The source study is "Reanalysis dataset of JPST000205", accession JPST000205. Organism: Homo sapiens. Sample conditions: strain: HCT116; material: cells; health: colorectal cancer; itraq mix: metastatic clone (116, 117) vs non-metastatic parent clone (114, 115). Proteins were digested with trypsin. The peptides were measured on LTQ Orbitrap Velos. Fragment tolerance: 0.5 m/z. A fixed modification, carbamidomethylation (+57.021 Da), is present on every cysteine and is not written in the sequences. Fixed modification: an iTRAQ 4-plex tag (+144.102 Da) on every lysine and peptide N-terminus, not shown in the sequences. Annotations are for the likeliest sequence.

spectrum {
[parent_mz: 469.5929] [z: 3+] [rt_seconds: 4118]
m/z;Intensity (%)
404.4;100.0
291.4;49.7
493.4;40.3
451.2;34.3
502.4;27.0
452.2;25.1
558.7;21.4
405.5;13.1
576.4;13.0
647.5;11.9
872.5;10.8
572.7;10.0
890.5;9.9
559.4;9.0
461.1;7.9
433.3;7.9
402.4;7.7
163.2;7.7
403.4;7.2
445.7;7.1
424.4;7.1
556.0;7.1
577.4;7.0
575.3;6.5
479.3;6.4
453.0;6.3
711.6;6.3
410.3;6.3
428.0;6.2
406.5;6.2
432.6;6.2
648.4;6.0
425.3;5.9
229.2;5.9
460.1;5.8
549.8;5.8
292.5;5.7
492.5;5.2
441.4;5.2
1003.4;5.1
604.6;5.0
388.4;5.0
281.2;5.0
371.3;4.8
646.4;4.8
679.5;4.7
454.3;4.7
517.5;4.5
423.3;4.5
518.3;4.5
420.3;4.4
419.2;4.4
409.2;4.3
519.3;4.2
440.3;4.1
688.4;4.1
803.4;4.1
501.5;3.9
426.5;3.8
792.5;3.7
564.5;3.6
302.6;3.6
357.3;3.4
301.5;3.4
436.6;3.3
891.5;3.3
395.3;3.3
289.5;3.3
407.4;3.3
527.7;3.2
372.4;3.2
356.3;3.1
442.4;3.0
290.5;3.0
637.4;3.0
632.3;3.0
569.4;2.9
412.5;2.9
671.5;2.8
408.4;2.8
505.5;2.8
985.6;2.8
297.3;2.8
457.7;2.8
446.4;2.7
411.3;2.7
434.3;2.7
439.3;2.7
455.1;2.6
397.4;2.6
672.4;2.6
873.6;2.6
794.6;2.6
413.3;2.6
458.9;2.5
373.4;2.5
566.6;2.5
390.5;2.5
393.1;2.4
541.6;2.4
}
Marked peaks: 291.4 [y1]; 404.4 [y2]; 405.5 [y2 13C]; 446.4 [b3]; 493.4 [b8-H2O++]; 502.4 [b8++]; 517.5 [y3]; 558.7 [b9++]; 575.3 [b4]; 604.6 [y4]; 688.4 [b5]; 803.4 [b6]; 872.5 [b7-H2O]; 873.6 [b7-H2O 13C]; 890.5 [b7]; 891.5 [b7 13C]
Sequence: GDEELDSLIK (high)
Formula: C55[13C]6H103N13[15N]2O22
Calculated monoisotopic mass: 1405.7544 Da
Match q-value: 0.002
Measured neutral mass: 1405.757 Da